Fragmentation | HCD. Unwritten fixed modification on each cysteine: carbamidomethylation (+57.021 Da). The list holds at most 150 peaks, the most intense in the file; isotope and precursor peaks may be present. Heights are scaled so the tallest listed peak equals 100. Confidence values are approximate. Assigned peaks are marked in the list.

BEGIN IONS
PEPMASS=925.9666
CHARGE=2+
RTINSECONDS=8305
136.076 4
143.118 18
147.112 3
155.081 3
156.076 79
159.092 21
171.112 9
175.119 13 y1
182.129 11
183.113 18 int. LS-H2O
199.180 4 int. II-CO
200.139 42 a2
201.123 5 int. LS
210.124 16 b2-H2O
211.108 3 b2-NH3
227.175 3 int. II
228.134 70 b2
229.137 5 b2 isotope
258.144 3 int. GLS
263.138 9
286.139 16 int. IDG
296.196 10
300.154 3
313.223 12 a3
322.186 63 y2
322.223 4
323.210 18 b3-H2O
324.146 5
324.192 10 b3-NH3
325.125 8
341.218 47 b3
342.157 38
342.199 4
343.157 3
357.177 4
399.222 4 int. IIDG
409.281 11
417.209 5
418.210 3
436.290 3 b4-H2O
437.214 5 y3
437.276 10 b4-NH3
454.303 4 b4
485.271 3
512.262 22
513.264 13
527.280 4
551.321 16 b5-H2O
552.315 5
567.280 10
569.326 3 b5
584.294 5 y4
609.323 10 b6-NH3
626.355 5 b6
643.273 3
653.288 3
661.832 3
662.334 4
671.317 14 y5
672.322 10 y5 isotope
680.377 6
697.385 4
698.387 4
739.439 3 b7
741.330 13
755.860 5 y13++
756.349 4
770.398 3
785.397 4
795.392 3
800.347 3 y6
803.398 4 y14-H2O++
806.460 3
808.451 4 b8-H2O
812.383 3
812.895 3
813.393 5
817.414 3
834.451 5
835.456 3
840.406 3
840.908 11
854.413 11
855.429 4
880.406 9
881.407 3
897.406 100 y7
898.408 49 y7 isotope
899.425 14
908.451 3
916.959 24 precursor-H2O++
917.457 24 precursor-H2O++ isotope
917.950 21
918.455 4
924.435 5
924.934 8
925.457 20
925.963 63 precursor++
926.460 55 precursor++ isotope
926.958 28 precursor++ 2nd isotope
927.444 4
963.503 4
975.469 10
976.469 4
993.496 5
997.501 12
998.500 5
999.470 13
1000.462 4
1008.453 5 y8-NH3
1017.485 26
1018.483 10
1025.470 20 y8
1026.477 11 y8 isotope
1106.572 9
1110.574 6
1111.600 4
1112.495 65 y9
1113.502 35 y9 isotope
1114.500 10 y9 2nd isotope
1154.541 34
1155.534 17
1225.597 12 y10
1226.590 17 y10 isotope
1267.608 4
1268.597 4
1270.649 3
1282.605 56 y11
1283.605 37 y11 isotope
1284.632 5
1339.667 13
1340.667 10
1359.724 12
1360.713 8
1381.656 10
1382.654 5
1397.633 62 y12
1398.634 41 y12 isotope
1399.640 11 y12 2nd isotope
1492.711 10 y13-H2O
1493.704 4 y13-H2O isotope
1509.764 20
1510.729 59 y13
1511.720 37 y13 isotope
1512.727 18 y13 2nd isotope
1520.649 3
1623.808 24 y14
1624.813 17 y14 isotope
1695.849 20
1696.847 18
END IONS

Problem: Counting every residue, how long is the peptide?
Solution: Peptide length = 16 residues.

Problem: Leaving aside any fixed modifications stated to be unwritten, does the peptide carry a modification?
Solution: No reportable modification.

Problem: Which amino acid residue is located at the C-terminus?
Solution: R, that is, arginine.

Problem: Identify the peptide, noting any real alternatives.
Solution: QVIIDGLSQPESFDFR (confidence 99%)
Probably mixed in: GIGIENIHYLNDGLWH (2+), giving y1 156.076, b2 171.112, y2 342.157, y4 512.262, b7 697.385, y6 741.330, b8 834.451, y7 854.413, y8 1017.485, y9 1154.541, b12 1339.667, y11 1381.656, b14 1509.764, b15 1695.849